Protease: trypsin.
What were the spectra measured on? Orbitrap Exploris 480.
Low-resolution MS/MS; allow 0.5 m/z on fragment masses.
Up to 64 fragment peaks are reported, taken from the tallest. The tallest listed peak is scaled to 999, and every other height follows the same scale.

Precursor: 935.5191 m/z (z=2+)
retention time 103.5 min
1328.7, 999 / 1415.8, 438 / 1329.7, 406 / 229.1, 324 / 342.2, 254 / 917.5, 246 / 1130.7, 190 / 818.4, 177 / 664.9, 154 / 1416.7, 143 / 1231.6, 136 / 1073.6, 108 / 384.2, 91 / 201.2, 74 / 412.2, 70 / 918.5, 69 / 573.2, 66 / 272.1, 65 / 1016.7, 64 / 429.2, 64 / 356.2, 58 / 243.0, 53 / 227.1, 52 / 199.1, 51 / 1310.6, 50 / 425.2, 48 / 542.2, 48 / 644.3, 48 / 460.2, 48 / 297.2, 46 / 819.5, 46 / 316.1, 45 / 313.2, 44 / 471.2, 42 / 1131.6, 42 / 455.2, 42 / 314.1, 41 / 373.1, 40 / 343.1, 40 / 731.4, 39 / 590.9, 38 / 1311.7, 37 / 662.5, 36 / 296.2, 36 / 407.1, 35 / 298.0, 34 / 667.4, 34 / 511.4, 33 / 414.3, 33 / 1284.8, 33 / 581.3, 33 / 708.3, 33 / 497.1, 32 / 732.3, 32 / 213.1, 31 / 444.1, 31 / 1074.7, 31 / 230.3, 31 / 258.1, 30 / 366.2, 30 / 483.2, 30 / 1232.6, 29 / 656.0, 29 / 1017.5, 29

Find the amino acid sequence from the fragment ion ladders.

The neutral mass calculated from the precursor m/z 935.5191 and charge 2+ is 1869.024 Da.

Reading the y ions from the C-terminus, with water plus a proton (19.018) as the start:
y2 272.1: +253.1 = a gap that could be P + R
y3 373.1: +101.0 = T
y4 460.2: +87.1 = S
y6 644.3: +184.1 = a gap that could be A + L/I, or P + S
y7 731.4: +87.1 = S
y8 818.4: +87.0 = S
y9 917.5: +99.1 = V
y10 1016.7: +99.2 = V
y11 1073.6: +56.9 = G
y12 1130.7: +57.1 = G
y13 1231.6: +100.9 = T
y14 1328.7: +97.1 = P
y15 1415.8: +87.1 = S
End of the y ladder to MH+: 454.2 = unidentified residues

Reading from the N-terminal end, the b series starts at a proton (1.007):
b2 229.1: +228.1 = a gap that could be D + L/I, or E + V, or M + P, or N + N
b3 342.2: +113.1 = L/I
b4 455.2: +113.0 = L/I
b5 542.2: +87.0 = S

Result: [gap 228.1]LLSPTGGVVSS[gap 184.1]ST[gap 253.1], incomplete where a mass is shown. Any L could be I.

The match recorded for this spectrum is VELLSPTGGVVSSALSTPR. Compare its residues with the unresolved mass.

228.1 = VE (calculated 228.111)
184.1 = AL (calculated 184.121)
253.1 = PR (calculated 253.154)
Peptide mass: 1869.021 Da (calculated).

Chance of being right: 99%
Peak assignments: [(201.2, "a2"), (229.1, "b2"), (272.1, "y2"), (342.2, "b3"), (356.2, "y3-NH3"), (373.1, "y3"), (455.2, "b4"), (460.2, "y4"), (542.2, "b5"), (644.3, "y6"), (664.9, "y14++"), (731.4, "y7"), (818.4, "y8"), (819.5, "y8 iso1"), (917.5, "y9"), (918.5, "y9 iso1"), (1016.7, "y10"), (1017.5, "y10 iso1"), (1073.6, "y11"), (1074.7, "y11 iso1"), (1130.7, "y12"), (1131.6, "y12 iso1"), (1231.6, "y13"), (1232.6, "y13 iso1"), (1310.6, "y14-H2O"), (1328.7, "y14"), (1329.7, "y14 iso1"), (1415.8, "y15"), (1416.7, "y15 iso1")]